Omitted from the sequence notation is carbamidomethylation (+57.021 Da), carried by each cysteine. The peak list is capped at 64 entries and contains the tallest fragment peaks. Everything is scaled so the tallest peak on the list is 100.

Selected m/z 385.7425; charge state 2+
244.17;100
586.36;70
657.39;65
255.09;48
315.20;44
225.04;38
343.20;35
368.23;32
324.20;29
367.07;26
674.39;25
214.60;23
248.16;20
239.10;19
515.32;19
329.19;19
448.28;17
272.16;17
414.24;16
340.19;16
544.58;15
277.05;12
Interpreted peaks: 244.17 y2 +PK | 315.20 y3 +A | 515.32 y4 +K(+72.02) | 586.36 y5 +A | 657.39 y6 +A | 272.16 internal-AK(+72.02) | 343.20 internal-AAK(+72.02) | 414.24 internal-AAK(+72.02)A
Match: LAAK(+72.02)APK (confidence 0.90)
Mass error: +0.9 ppm; Explained intensity: 52%; Bond coverage: 5 of 6; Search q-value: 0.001; Protein match: SWI/SNF-related matrix-associated actin-dependent regulator of chromatin subfamily A member 1 (SMARCA1, P28370); Position in protein: 68-74; Order not fixed by the main ion series: P6-K7

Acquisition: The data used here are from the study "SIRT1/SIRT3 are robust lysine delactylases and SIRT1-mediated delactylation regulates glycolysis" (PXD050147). The sample was taken from Homo sapiens. Conditions of this sample: strain: HepG2; material: cells; health: hepatoblastoma; genotype: SIRT1 knockout; extract: lysine lactylation peptide enrichment (pan anti-Kla). Protease used: trypsin. Spectra from Q Exactive HF, fragmentation method HCD.